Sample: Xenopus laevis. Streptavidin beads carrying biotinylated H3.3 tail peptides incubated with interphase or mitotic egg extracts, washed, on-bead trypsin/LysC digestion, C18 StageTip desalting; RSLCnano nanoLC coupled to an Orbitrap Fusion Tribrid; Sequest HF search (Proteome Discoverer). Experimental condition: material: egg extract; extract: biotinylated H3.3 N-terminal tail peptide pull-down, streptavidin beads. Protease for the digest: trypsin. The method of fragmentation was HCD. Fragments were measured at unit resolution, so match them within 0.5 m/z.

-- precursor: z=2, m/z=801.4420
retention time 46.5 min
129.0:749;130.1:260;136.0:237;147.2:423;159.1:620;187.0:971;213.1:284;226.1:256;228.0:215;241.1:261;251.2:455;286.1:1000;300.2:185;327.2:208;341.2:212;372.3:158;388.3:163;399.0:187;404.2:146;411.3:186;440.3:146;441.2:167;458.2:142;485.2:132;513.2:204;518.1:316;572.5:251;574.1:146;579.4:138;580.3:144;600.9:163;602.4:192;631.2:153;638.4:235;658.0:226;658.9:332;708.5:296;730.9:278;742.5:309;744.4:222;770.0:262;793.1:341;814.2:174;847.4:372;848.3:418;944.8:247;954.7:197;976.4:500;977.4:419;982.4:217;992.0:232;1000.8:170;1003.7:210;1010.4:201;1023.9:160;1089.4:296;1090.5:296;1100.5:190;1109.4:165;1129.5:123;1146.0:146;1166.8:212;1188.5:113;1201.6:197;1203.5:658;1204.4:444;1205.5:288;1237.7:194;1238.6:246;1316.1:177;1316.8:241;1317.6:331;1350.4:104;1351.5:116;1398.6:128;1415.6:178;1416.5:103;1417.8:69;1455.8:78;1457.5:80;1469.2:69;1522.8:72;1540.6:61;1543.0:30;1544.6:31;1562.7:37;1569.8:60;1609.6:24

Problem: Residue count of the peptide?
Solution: It has 14 residues.

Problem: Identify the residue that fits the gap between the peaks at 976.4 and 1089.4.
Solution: The gap is 113.0, which matches leucine or isoleucine (L/I), residue mass 113.1.

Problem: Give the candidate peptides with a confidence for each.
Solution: SVVLNLEESLNKEK (confidence 0.99)

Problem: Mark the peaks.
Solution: 129.0 y1-H2O | 147.2 y1 | 159.1 a2 | 187.0 b2 | 286.1 b3 | 404.2 y3 | 485.2 a5 | 513.2 b5 | 518.1 y4 | 602.4 y10^2 | 631.2 y5 | 658.9 y11^2 | 708.5 y12^2 | 847.4 y7 | 976.4 y8 | 1089.4 y9 | 1203.5 y10 | 1204.4 y10 13C | 1415.6 y12 | 1416.5 y12 13C | 1455.8 b13

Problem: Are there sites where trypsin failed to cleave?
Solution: 1: after K12.